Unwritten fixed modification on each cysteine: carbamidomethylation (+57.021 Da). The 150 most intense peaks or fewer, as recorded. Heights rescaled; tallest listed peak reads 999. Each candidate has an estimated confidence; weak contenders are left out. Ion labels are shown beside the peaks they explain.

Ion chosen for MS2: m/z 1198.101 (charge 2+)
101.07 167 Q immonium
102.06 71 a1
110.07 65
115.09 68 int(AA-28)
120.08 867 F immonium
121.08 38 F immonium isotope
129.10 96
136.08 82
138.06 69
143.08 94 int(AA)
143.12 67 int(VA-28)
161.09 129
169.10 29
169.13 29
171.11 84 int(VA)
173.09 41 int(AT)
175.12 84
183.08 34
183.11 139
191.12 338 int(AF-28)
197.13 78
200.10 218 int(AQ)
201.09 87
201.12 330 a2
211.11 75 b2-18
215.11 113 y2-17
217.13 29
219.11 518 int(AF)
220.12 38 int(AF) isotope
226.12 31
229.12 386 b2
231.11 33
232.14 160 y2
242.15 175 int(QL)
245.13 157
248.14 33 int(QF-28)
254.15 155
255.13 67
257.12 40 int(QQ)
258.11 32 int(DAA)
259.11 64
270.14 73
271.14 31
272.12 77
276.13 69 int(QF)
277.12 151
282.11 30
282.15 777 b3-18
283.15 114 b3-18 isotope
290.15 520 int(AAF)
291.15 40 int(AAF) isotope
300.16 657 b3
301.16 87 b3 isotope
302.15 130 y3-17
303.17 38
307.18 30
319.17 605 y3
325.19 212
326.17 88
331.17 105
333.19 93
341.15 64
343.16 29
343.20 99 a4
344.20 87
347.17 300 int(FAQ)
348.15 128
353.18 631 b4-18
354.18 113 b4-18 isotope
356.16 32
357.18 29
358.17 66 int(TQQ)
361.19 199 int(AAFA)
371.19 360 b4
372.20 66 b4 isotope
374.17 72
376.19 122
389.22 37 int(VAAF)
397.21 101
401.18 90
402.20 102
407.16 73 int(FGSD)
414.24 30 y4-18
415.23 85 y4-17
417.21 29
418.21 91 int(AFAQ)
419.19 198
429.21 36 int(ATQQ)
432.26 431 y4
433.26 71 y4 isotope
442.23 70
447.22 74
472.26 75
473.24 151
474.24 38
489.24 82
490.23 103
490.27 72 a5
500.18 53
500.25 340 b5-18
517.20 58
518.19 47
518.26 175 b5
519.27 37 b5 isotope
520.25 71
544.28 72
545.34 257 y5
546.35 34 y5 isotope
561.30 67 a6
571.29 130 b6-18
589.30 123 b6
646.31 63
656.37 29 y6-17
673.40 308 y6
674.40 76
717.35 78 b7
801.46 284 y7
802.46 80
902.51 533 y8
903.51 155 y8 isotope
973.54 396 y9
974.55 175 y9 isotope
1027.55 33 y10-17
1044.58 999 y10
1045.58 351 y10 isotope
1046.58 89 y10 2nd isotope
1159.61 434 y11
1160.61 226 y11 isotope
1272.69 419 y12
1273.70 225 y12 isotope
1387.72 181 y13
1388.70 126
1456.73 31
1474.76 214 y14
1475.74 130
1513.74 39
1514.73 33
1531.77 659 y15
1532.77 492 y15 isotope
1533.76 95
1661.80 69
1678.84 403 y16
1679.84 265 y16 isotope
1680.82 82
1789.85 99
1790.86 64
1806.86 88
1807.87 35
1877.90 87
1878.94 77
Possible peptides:
* EVAAFAQFGSDLDAATQQLLSRG (firm)
Chemical formula: C104H163N29O36
Theoretical neutral mass: 2394.1816 Da
Protein match: ATP synthase F(1) complex subunit alpha, mitochondrial (ATP5F1A, P25705)
Location: 442-464
Organism: Homo sapiens

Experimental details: Species sampled: Homo sapiens. Sample details: material: peripheral blood mononuclear cells; treatment: untreated control; extract: cytoplasmic proteins; method: LC-MS/MS, Q Exactive. Fragmentation type: HCD.